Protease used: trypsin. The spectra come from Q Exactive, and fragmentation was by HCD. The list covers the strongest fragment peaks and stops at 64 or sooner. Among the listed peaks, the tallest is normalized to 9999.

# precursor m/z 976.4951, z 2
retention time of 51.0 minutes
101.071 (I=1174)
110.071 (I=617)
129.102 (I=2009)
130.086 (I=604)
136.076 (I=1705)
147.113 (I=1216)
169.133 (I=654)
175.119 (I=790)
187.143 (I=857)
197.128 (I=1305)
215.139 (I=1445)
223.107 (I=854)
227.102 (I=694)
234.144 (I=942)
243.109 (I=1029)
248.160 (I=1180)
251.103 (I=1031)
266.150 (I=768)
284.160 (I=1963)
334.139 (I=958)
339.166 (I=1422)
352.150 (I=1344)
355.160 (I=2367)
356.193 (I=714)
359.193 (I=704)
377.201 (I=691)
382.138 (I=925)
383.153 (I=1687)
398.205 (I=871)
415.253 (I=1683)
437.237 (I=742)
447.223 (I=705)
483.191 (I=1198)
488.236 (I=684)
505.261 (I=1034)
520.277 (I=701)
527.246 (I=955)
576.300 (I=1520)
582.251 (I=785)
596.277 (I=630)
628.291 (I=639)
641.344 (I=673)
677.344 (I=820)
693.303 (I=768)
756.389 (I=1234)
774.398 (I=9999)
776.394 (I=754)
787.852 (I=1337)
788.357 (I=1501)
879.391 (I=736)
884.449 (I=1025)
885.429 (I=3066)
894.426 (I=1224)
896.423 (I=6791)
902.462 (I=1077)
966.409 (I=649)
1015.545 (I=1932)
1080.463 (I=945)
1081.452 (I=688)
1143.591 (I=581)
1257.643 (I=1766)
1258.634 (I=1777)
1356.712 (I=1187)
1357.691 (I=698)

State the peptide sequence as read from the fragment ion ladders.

Precursor m/z 976.4951 at 2+ works out to 1950.976 Da neutral mass.

y series, reading in from the C-terminus, initial value water plus a proton (19.018):
y1 147.113: +128.095 = K
y2 248.160: +101.047 = T
y3 377.201: +129.041 = E
y4 505.261: +128.060 = Q
y5 576.300: +71.039 = A
y6 677.344: +101.044 = T
y7 774.398: +97.054 = P
y8 902.462: +128.064 = Q
y9 1015.545: +113.083 = L/I
y10 1143.591: +128.046 = Q
y11 1257.643: +114.052 = N
y12 1356.712: +99.069 = V
Remainder from the last y ion to MH+: 595.27 = a stretch that the mass alone does not identify

b ladder, read from the N-terminal end, beginning with a proton (1.007):
b2 215.139: +214.132 = a gap consistent with L/I + T
b ion 596.277: +381.138 = a stretch that the mass alone does not identify

Sequence with mass gaps: [214.132][381.138]VNQLQPTAQETK. L stands for leucine or isoleucine, which have the same mass.

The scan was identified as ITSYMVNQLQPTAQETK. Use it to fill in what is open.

IT accounts for the 214.132 gap (calc. 214.132).
SYM accounts for the 381.138 gap (calc. 381.136).
Peptide mass: 1950.972 Da (calculated).

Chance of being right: 0.99
Identified fragments: 147.113 (y1); 248.160 (y2); 377.201 (y3); 505.261 (y4); 576.300 (y5); 677.344 (y6); 774.398 (y7); 902.462 (y8); 1015.545 (y9); 1143.591 (y10); 1257.643 (y11); 1356.712 (y12); 215.139 (b2); 596.277 (b5); 129.102 (y1-H2O); 130.086 (y1-NH3); 359.193 (y3-H2O); 488.236 (y4-NH3); 756.389 (y7-H2O); 884.449 (y8-H2O); 885.429 (y8-NH3); 197.128 (b2-H2O); 284.160 (b3-H2O); 447.223 (b4-H2O); 187.143 (a2); 223.107 (internal-SY-CO); 243.109 (internal-NQ); 251.103 (internal-SY); 334.139 (internal-TSY-H2O); 352.150 (internal-TSY); 356.193 (internal-NQL); 398.205 (internal-QPTA); 483.191 (internal-TSYM); 527.246 (internal-PTAQE); 628.291 (internal-PTAQET); 101.071 (Imm-Q); 136.076 (Imm-Y)